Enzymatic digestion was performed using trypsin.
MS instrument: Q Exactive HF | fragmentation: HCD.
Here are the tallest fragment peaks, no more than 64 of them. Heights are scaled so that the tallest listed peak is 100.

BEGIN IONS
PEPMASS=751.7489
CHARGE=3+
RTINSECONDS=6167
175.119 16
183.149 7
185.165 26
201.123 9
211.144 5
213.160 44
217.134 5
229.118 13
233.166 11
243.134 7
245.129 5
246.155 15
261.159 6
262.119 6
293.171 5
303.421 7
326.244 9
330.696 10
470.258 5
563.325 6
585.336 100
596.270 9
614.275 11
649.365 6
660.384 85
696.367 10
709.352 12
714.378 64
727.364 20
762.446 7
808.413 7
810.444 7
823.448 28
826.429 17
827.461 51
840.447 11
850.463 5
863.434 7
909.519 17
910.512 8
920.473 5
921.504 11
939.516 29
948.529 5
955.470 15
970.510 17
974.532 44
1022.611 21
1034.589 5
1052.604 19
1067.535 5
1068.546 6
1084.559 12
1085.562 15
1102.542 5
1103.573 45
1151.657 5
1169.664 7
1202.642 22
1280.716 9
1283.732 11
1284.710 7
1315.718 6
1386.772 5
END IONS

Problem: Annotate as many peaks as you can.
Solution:
175.119 → y1
563.325 → y4
660.384 → y5
330.696 → y5^2
823.448 → y6
970.510 → y7
1084.559 → y8
213.160 → b2
649.365 → b6
762.446 → b7
909.519 → b8
1022.611 → b9
1169.664 → b10
585.336 → b10^2
1283.732 → b11
1067.535 → y8-NH3
1151.657 → b10-H2O
185.165 → a2
217.134 → internal PF-CO
233.166 → internal LF-CO
243.134 → internal EL
245.129 → internal PF
261.159 → internal LF
262.119 → internal FN
1068.546 → y8-NH3+i
1085.562 → y8+i

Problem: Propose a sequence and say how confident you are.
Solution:
* LVGIHELFLFNFYPFLQR - 99%

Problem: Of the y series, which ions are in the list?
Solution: y1, y4, y5, y6, y7 and y8.

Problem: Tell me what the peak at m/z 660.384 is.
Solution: The signal at m/z 660.384 is annotated y5: the last 5 residues (PFLQR), charge 1+.

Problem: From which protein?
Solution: Protein SDA1 homolog (SDAD1, Q9NVU7), residues 324 to 341.